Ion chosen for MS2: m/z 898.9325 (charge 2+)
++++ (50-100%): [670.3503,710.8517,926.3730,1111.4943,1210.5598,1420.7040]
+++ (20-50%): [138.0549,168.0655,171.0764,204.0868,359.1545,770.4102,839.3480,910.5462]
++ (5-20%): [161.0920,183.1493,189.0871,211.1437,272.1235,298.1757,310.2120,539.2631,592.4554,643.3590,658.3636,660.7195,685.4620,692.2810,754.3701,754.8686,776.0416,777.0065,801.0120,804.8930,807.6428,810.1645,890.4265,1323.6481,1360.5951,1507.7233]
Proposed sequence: TSTSPIVK[Carbamidomethyl]SFNRNEC[Carbamidomethyl] (fairly confident)
Mods: carbamidomethylation on K8 and carbamidomethylation on C15 | Chemical formula: C74H121N23O27S | Error: -1.0 ppm | Explained intensity: 63% | Backbone bonds with an ion: 9 of 14
Explained peaks:
692.2810	y5
839.3480	y6
926.3730	y7
1111.4943	y8
1210.5598	y9
1323.6481	y10
1420.7040	y11
710.8517	y11^2
1507.7233	y12
754.3701	y12^2
804.8930	y13^2
189.0871	b2
171.0764	b2-H2O
272.1235	b3-H2O
359.1545	b4-H2O
161.0920	a2
890.4265	prec-NH3^2
183.1493	internal PI-CO
211.1437	internal PI
298.1757	internal SPI
310.2120	internal PIV

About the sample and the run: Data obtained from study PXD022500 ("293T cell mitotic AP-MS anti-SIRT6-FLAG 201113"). Species sampled: Homo sapiens. Conditions of this sample: strain: HEK293T; material: cells; treatment: paclitaxel (mitotic arrest); time: mitosis; medium: DMEM with 10% fetal bovine serum; extract: anti-FLAG immunoprecipitation, in-gel digest. Protease for the digest: trypsin. Precursors were fragmented using HCD; instrument: Q Exactive HF.